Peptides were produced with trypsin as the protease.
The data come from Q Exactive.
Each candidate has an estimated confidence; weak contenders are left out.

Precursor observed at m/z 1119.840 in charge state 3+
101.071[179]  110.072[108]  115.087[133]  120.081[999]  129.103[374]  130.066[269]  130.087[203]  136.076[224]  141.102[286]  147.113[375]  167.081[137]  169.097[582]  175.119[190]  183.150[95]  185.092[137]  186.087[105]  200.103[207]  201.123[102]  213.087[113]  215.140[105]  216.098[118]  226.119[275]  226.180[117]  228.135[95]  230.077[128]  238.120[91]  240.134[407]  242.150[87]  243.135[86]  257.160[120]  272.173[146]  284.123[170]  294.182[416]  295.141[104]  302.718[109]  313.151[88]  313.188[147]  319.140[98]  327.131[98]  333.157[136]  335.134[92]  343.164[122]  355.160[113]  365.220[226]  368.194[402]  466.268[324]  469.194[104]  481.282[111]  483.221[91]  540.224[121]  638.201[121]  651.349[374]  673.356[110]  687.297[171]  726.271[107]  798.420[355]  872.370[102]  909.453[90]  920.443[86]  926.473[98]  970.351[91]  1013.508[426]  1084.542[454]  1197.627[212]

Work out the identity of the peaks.
101.07 is imm Q, 120.08 is imm F, 129.10 is y1-H2O, 130.09 is y1-NH3, 136.08 is imm Y, 141.10 is a2, 147.11 is y1, 169.10 is b2, 185.09 is internal DP-CO, 186.09 is internal GQ, 200.10 is internal AQ, 213.09 is internal DP, 216.10 is internal SQ, 228.14 is internal IN, 230.08 is internal ND, 238.12 is b3-H3PO4, 240.13 is internal PAA, 242.15 is internal QL, 284.12 is internal DPA, 294.18 is y2, 295.14 is b4-H3PO4, 313.19 is internal AQL, 319.14 is internal GNF, 327.13 is internal NDP, 333.16 is internal FGQ, 335.13 is internal YGN, 343.16 is internal IND, 355.16 is internal DPAA, 365.22 is y3, 368.19 is internal PAAQ, 466.27 is y4, 540.22 is b6-H3PO4, 638.20 is b6, 651.35 is y6, 687.30 is b7-H3PO4, 798.42 is y7, 872.37 is b9-H3PO4, 909.45 is y8-NH3, 926.47 is y8, 970.35 is b9, 1013.51 is y9, 1084.54 is y10, 1197.63 is y11

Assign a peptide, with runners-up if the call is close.
APS(+79.97)GNMFGQYGNFINDPAAQLASQFGQTAFK
P(correct): 99%
Other candidates: nothing close

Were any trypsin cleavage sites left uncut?
Zero missed sites.

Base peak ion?
The peak at m/z 120.081 comes from imm F, that is, the immonium ion of phenylalanine.